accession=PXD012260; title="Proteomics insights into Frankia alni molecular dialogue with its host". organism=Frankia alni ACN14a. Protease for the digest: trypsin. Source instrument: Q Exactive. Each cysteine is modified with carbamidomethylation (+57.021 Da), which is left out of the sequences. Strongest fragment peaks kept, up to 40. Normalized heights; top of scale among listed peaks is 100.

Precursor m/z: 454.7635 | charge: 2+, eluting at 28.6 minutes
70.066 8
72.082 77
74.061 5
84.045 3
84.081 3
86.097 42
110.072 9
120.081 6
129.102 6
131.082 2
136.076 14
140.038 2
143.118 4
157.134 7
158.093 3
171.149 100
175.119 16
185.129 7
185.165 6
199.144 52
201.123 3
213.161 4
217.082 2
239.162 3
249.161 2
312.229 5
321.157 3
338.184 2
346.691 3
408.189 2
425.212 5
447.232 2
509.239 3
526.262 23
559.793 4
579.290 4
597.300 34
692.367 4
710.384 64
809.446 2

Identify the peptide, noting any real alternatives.
VVLATSYR, very strong, 99%

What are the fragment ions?
  72.08 V immonium
  74.06 T immonium
  86.10 L/I immonium
  136.08 Y immonium
  157.13 int LA-CO
  158.09 y1-NH3
  171.15 a2
  175.12 y1
  185.13 int LA
  185.17 int VL-CO
  199.14 b2
  213.16 int VL
  312.23 b3
  321.16 y2-NH3
  338.18 y2
  346.69 y6-H2O++
  408.19 y3-NH3
  425.21 y3
  509.24 y4-NH3
  526.26 y4
  579.29 y5-H2O
  597.30 y5
  692.37 y6-H2O
  710.38 y6
  809.45 y7

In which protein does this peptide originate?
Nucleotide phosphorylase (FRAAL1255, Q0RRA4), residues 24 to 31.